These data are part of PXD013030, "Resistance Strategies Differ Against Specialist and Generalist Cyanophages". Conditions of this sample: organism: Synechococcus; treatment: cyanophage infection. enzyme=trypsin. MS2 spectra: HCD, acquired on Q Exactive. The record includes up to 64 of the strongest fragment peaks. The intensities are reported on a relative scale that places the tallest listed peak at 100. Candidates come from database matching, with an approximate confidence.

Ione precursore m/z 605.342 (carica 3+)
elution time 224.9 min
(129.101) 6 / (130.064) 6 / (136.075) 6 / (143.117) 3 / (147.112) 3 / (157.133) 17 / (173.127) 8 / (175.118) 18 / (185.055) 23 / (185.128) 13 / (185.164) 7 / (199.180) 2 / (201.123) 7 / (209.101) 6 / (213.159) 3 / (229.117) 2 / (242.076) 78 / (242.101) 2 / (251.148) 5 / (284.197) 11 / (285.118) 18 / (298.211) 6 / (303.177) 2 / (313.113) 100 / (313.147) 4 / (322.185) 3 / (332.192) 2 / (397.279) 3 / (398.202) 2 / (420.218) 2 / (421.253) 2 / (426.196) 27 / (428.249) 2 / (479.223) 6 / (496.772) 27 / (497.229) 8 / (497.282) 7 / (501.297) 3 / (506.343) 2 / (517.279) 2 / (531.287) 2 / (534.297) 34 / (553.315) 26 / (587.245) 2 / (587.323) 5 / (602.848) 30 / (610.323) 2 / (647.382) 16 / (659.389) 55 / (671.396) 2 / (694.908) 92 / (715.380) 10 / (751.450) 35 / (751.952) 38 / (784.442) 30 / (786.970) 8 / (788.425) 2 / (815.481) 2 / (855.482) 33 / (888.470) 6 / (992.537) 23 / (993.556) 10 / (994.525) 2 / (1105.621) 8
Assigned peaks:
136.075: imm(Y)
157.133: int AL-CO
175.118: y1
185.055: b2
185.128: int AL
185.164: int LV-CO
209.101: int HA
213.159: int LV
242.076: b3
251.148: int LH
284.197: int ALV
285.118: a4
298.211: int LAL
313.113: b4
322.185: int LHA
397.279: int LALV
398.202: a5
420.218: y3-NH3
421.253: int VLHA
426.196: b5
479.223: b6-H2O
496.772: y8++
497.229: b6
517.279: y4-NH3
534.297: y4
553.315: y9++
602.848: y10++
647.382: y5
659.389: y11++
694.908: y12++
751.450: y13++
751.952: y13++ M+1
784.442: y6
786.970: y14++
815.481: y15++
855.482: y7
992.537: y8
1105.621: y9
What it could be: {"SN(-nh3)GALALVLHAHLPYVR": "leaning, 75%"}
Observed mass: 1813.004 Da